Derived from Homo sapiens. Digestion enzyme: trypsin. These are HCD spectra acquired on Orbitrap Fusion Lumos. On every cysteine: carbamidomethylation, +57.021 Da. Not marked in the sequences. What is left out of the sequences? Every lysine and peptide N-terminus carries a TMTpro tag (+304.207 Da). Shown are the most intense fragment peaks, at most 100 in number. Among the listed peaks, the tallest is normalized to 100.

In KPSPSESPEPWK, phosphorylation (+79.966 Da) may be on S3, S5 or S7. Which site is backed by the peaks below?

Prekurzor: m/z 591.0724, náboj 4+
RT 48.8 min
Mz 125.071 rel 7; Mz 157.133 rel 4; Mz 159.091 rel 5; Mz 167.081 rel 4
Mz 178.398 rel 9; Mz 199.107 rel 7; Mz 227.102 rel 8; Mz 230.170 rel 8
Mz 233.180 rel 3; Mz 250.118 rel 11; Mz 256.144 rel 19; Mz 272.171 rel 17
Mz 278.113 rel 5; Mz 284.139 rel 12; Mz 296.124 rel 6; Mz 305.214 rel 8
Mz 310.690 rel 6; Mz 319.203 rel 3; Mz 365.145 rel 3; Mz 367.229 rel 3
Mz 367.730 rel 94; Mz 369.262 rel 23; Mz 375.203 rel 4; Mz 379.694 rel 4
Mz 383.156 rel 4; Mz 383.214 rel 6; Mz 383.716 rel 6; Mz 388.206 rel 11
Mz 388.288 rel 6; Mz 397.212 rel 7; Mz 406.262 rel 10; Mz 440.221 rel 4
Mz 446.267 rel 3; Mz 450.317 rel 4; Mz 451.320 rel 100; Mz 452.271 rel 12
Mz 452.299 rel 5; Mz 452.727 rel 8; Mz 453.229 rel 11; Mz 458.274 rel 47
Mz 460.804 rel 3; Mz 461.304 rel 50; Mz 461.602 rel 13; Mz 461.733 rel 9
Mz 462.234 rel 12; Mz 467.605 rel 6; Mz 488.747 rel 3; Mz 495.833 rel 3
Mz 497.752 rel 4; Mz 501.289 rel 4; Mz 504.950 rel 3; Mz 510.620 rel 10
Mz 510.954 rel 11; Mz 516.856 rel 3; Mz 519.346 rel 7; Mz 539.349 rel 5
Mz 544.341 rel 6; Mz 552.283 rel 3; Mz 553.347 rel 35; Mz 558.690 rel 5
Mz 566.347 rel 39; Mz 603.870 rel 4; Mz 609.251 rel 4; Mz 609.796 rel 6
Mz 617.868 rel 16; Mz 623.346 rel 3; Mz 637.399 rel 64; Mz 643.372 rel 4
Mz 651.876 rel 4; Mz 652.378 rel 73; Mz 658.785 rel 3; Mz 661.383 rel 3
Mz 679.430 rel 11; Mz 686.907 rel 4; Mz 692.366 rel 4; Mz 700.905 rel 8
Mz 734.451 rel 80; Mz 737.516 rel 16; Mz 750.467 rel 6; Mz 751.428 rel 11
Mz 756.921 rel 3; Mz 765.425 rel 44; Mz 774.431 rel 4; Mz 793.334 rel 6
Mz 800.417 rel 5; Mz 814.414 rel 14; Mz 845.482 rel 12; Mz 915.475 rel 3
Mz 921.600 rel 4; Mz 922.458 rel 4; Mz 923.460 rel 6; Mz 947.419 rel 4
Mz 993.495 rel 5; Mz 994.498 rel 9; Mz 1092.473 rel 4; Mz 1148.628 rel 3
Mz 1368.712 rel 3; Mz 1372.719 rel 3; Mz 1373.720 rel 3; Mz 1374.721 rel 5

It is on S7, making the peptide KPSPSES(ph)PEPWK. There is a fit between b5++ at 553.347 and b6++ at 617.868 and S7, and none between b5++ at 553.347 and b6++ at 617.868 and S5. The signal assigned to b3++ at 461.304, b5++ at 553.347 and b6++ at 617.868 is compatible with S7 and not with S3.

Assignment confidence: 0.98
Peak labels: 451.32 (y1+), 637.40 (y2+), 319.20 (y2++), 734.45 (y3+), 367.73 (y3++), 737.52 (b1+), 369.26 (b1++), 921.60 (b3+), 461.30 (b3++), 553.35 (b5++), 617.87 (b6++), 814.41 (b9++), 310.69 (y2-NH3++), 845.48 (y4-H2O+), 452.30 (b3-H2O++), 544.34 (b5-H2O++), 652.38 (b7-H3PO4++), 692.37 (b7-H2O++), 700.91 (b8-H3PO4++), 765.43 (b9-H3PO4++), 199.11 (PE-CO internal), 227.10 (PE internal), 256.14 (PW-CO internal), 284.14 (PW internal), 159.09 (imm W), 305.21 (cleaved tag)